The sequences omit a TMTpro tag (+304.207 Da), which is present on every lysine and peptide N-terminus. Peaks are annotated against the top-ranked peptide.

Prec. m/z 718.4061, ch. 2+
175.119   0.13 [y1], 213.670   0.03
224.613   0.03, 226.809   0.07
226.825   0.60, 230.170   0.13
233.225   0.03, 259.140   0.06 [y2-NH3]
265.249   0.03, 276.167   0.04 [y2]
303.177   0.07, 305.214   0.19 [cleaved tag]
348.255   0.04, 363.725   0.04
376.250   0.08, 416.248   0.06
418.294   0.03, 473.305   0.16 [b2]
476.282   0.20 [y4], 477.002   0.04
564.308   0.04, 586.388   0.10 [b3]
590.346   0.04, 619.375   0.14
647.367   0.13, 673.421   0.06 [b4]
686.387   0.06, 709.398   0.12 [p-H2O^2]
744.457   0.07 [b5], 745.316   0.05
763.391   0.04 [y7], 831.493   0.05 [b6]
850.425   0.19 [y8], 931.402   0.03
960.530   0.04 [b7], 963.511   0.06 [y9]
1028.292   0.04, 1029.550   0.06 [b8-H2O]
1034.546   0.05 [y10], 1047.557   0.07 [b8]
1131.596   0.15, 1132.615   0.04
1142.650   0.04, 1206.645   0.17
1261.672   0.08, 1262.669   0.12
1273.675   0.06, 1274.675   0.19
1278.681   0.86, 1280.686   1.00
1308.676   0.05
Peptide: PAISASESITR
Estimated confidence: near certain
Alternatives: none in contention
Formula: C55[13C]7H107N15[15N]2O21 | Theoretical neutral mass: 1434.8003 Da | Precursor error: -1.8 ppm | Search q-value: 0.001 | Order not fixed by the main ion series: none

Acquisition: Enzymatic digestion was performed using trypsin. The spectra were recorded on Orbitrap Fusion Lumos.